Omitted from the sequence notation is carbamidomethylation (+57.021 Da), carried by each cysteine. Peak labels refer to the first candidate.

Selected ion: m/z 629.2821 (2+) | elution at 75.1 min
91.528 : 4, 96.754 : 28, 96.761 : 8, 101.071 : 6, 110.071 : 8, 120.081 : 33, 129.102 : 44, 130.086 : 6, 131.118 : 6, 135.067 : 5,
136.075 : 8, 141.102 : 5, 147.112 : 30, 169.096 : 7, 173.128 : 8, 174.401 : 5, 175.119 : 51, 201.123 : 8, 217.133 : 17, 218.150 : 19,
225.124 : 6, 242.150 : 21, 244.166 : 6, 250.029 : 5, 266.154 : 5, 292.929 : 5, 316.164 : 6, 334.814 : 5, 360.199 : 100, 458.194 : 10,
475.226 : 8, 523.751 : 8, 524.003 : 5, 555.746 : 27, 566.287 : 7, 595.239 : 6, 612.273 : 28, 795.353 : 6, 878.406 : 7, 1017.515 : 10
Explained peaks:
- y1 +K, 147.112
- y2 +A, 218.150
- y5 +AYN, 566.287
- y7 +ND, 795.353
- y10²⁺ +PAM[Oxidation], 555.746
- b3 +FPA, 316.164
- y1-H2O, 129.102
- y1-NH3, 130.086
- y2-NH3, 201.123
- a2, 217.133
- imm(F), 120.081
- imm(Y), 136.075
Candidate sequences: {"FPAM[Oxidation]NDAYNAK": 0.99}
PTMs: oxidation on M4
Backbone bonds with an ion: 6 of 10
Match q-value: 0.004
Precursor neutral mass: 1256.550 Da
Order not shown by the fragments: P2-A3, N5-D6, A7-N9

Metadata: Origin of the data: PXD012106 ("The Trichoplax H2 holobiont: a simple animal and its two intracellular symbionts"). Derived from Trichoplax sp. H2. Experimental condition: material: whole animals. The peptides come from proteins digested with trypsin. Instrument = Q Exactive; fragmentation = HCD.